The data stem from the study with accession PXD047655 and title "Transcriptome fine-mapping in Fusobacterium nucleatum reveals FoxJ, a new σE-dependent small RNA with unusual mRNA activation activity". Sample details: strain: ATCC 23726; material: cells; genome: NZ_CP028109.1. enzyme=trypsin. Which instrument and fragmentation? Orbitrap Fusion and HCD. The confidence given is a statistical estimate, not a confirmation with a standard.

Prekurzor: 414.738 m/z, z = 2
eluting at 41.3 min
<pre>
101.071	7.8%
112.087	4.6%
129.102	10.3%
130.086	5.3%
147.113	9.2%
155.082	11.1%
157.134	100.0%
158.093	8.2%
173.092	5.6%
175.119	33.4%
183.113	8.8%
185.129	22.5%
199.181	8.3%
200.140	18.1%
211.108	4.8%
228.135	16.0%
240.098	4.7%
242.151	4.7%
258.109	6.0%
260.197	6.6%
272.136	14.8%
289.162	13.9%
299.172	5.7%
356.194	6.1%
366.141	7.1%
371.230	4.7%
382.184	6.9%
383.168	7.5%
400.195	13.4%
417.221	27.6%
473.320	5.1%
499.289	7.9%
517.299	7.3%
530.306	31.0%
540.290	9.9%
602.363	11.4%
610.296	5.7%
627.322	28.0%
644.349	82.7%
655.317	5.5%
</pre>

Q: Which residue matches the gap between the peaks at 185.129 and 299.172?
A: Measured gap 114.043 versus residue mass 114.043: a match to asparagine (N).

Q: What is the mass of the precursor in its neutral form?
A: Applying (m/z − 1.00728) × 2 yields 827.461 Da.

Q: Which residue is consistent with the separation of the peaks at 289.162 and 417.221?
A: The separation is 128.059, consistent with glutamine (Q) at residue mass 128.059.

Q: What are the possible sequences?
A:
#1 ALNLQNR (very high)

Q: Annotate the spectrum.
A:
101.07: Imm-Q
112.09: Imm-R-NH3
157.13: a2
158.09: y1-NH3
175.12: y1
185.13: b2
200.14: int. LN-CO
228.14: int. LN
242.15: int. LQ
272.14: y2-NH3
289.16: y2
299.17: b3
356.19: int. NLQ
400.20: y3-NH3
417.22: y3
530.31: y4
627.32: y5-NH3
644.35: y5